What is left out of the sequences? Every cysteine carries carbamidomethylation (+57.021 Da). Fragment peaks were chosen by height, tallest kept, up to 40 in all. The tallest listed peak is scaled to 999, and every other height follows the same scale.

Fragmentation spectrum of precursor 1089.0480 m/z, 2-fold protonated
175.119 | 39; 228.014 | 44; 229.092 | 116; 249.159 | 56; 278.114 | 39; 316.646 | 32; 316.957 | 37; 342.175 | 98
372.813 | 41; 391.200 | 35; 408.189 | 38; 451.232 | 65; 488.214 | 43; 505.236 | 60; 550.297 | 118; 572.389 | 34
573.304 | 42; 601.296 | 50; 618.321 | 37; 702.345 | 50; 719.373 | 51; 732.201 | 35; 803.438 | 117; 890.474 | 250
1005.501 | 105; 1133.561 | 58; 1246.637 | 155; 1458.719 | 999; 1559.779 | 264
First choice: LYNNLTPDLQDSPGVVFER
How sure: confident, 99%
Molecular formula: C97H149N25O32
Calculated monoisotopic mass: 2176.0800 Da
Matched intensity: 90%
Protein match: Soluble lytic murein transglycosylase SdpA (sdpA, A0A0H3C7P1)
Position in protein: 253-271
Protein's organism: Caulobacter vibrioides
Specificity: one end was not made by the enzyme
Order not fixed by the main ion series: L1-N3, P7-D8, P13-V15, F17-E18
Peak identities: 175.119 [y1]; 451.232 [y3]; 550.297 [y4]; 803.438 [y7]; 890.474 [y8]; 1005.501 [y9]; 1133.561 [y10]; 1246.637 [y11]; 1458.719 [y13]; 1559.779 [y14]; 391.200 [b3]; 505.236 [b4]; 618.321 [b5]; 719.373 [b6]; 488.214 [b4-17]; 601.296 [b5-17]; 702.345 [b6-17]; 249.159 [a2]; 229.092 [internal NN]; 278.114 [internal YN]; 342.175 [internal NNL]

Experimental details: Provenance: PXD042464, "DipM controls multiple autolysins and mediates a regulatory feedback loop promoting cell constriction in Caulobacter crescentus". Sample from Caulobacter vibrioides. Sample conditions: strain: NA1000 derivative; material: cells; extract: anti-FLAG co-immunoprecipitation after formaldehyde crosslinking. Proteins were digested with trypsin. Acquisition details: instrument Q Exactive Plus, fragmentation HCD.